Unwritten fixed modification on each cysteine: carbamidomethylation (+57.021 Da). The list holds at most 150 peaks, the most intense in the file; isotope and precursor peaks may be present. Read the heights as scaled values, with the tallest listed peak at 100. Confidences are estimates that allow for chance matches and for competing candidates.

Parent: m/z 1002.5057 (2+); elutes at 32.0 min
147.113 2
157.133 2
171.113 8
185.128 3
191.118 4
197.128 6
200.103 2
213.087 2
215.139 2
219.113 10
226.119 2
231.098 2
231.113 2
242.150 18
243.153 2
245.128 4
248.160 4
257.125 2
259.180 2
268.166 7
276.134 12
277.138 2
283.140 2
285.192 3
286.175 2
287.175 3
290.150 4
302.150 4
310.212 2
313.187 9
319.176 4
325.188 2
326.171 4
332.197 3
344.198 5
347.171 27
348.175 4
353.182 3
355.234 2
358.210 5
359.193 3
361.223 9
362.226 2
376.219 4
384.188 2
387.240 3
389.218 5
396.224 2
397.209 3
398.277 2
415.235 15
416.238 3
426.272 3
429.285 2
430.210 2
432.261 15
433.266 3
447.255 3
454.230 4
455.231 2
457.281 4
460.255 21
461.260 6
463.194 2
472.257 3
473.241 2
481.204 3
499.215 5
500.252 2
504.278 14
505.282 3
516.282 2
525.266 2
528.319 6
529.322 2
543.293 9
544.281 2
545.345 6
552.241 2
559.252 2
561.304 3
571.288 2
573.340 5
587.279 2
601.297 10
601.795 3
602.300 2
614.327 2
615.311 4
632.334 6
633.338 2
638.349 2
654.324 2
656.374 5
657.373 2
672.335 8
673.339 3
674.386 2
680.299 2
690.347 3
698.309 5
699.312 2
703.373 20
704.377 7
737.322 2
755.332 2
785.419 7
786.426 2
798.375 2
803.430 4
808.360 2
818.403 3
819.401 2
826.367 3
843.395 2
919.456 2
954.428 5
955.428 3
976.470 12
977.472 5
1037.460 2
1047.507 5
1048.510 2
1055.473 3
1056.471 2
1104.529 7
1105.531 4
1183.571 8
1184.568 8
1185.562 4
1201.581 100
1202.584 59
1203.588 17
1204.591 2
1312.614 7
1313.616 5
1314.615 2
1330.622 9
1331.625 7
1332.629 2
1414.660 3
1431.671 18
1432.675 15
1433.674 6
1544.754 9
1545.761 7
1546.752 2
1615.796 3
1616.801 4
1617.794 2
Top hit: LGAFALTEPGAGTDAQGAQTK - 99%
Formula: C86H138N24O31 | Precursor error: +0.4 ppm | Intensity explained: 77% | Backbone bonds with an ion: 19 of 20 | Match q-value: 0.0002 | Species: Roseburia intestinalis | Observed mass: 2002.997 Da | Stretches of unproven order: L1-G2
Peaks accounted for: y1 = 147.113 | y2 = 248.160 | y3 = 376.219 | y4 = 447.255 | y5 = 504.278 | y6 = 632.334 | y7 = 703.373 | y8 = 818.403 | y9 = 919.456 | y10 = 976.470 | y11 = 1047.507 | y12 = 1104.529 | y13 = 1201.581 | y13 2+ = 601.297 | y14 = 1330.622 | y15 = 1431.671 | y16 = 1544.754 | y17 = 1615.796 | b2 = 171.113 | b3 = 242.150 | b4 = 389.218 | b5 = 460.255 | b6 = 573.340 | b7 = 674.386 | b8 = 803.430 | y3-H2O = 358.210 | y3-NH3 = 359.193 | y6-H2O = 614.327 | y6-NH3 = 615.311 | y13-H2O = 1183.571 | y14-H2O = 1312.614 | b7-H2O = 656.374 | b8-H2O = 785.419 | a4 = 361.223 | a5 = 432.261 | a6 = 545.345 | int. AL-CO = 157.133 | int. AL = 185.128 | int. AF-CO = 191.118 | int. LT-H2O = 197.128 | int. AQ = 200.103 | int. TE-H2O = 213.087 | int. LT = 215.139 | int. AF = 219.113 | int. PGA = 226.119 | int. TE = 231.098 | int. AQG = 257.125 | int. ALT-H2O = 268.166 | int. GAF = 276.134 | int. PGAG = 283.140 | int. ALT = 286.175 | int. AFA = 290.150 | int. FAL = 332.197 | int. GAFA = 347.171 | int. PGAGT = 384.188 | int. PGAGTD = 499.215 | b3 M+1 = 243.153 | int. GAF M+1 = 277.138 | int. GAFA M+1 = 348.175 | a4 M+1 = 362.226 | a5 M+1 = 433.266 | b5 M+1 = 461.260 | y5 M+1 = 505.282 | y13 2+ M+1 = 601.795 | y13 2+ M+2 = 602.300 | y6 M+1 = 633.338 | b7-H2O M+1 = 657.373 | y7 M+1 = 704.377 | b8-H2O M+1 = 786.426 | y8 M+1 = 819.401 | y10 M+1 = 977.472 | y11 M+1 = 1048.510 | y12 M+1 = 1105.531 | y13-H2O M+1 = 1184.568 | y13-H2O M+2 = 1185.562 | y13 M+1 = 1202.584 | y13 M+2 = 1203.588 | y13 M+3 = 1204.591 | y14-H2O M+1 = 1313.616 | y14-H2O M+2 = 1314.615 | y14 M+1 = 1331.625 | y14 M+2 = 1332.629 | y15 M+1 = 1432.675 | y15 M+2 = 1433.674 | y16 M+1 = 1545.761 | y16 M+2 = 1546.752 | y17 M+1 = 1616.801 | y17 M+2 = 1617.794

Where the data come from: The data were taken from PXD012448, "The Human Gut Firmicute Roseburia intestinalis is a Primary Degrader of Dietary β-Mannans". Sample source (organism): Roseburia intestinalis L1-82. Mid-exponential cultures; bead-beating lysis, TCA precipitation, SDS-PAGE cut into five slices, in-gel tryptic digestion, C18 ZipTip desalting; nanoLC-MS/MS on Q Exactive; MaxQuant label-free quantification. Sample conditions: strain: L1-82; genome: PRJNA30005; medium: YCFA with 0.5% acetylated galactoglucomannan; time: mid-exponential phase. Digestion of the proteins employed trypsin. Instrument and fragmentation method: Q Exactive, HCD.